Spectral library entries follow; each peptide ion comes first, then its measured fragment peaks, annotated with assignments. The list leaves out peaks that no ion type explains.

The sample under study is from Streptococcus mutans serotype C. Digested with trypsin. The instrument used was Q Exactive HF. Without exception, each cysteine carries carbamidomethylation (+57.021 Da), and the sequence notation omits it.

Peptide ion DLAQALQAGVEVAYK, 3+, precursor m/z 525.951
129.1020, 688 "y1-H2O"
130.0863, 92 "y1-NH3"
136.0755, 999 "immonium Y"
147.1124, 213 "y1"
200.1030, 213 "internal AQ"
201.1228, 711 "a2"
229.1170, 311 "b2"
271.1386, 103 "internal AQA"
300.1540, 159 "b3"
310.1757, 79 "y2"
381.2132, 241 "y3"
411.1855, 54 "b4-NH3"
428.2115, 51 "b4"
480.2812, 60 "y4"
499.2509, 227 "b5"
609.3257, 192 "y5"
665.3629, 345 "y13-H2O++"
765.4107, 201 "y7"
836.4401, 231 "y8"
947.4752, 71 "y9-NH3"
Conf.: 99%

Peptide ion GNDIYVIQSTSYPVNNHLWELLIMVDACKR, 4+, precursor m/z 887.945
263.1393, 261 "internal YV"
270.0730, 91 "b3-NH3"
287.0979, 999 "b3"
372.1869, 231 "a4"
376.2229, 118 "internal IYV"
383.1542, 88 "b4-NH3"
400.1835, 139 "b4"
534.2817, 366 "y4"
563.2453, 92 "b5"
634.3208, 75 "a6"
649.3082, 255 "y5"
662.3144, 128 "b6"
675.3587, 121 "internal PVNNHL"
748.3799, 450 "y6"
879.4126, 704 "y7"
992.4974, 697 "y8"
1104.5696, 692 "y18++"
1218.6571, 241 "y10"
1229.6239, 105 "y20++"
1230.1212, 211 "y20++ M+1"
1329.7141, 92 "y11-H2O"
1347.6945, 263 "y11"
1533.7917, 313 "y12"
1646.8744, 111 "y13"
Conf.: 99%

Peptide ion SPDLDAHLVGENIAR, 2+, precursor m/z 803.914
157.0972, 151 "a2"
175.1193, 266 "y1"
185.0926, 74 "b2"
209.1037, 63 "internal AH"
213.0873, 152 "internal PD"
246.1575, 46 "y2"
251.1504, 55 "internal HL"
282.1089, 157 "b3-H2O"
300.1190, 507 "b3"
326.1723, 71 "internal PDL"
385.2106, 53 "a4"
413.2062, 61 "b4"
437.2143, 37 "internal LDAH"
441.1976, 128 "internal PDLD"
473.2852, 196 "y4"
504.7830, 124 "y9++"
510.2204, 38 "b5-H2O"
528.2289, 227 "b5"
571.2714, 53 "a6"
581.2652, 49 "b6-H2O"
597.8169, 44 "y11++"
599.2674, 138 "b6"
654.3575, 166 "y12++"
659.3463, 866 "y6"
708.3300, 161 "a7"
711.8633, 44 "y13++"
718.3138, 149 "b7-H2O"
736.3271, 284 "b7"
758.4150, 950 "y7"
760.3988, 43 "y14++"
794.9071, 48 "parent-H2O++"
795.4077, 62 "parent-NH3++"
849.4078, 254 "b8"
871.4979, 999 "y8"
1008.5572, 743 "y9"
1079.5938, 487 "y10"
1194.6207, 486 "y11"
1307.7012, 119 "y12"
1422.7401, 105 "y13"
Conf.: 99%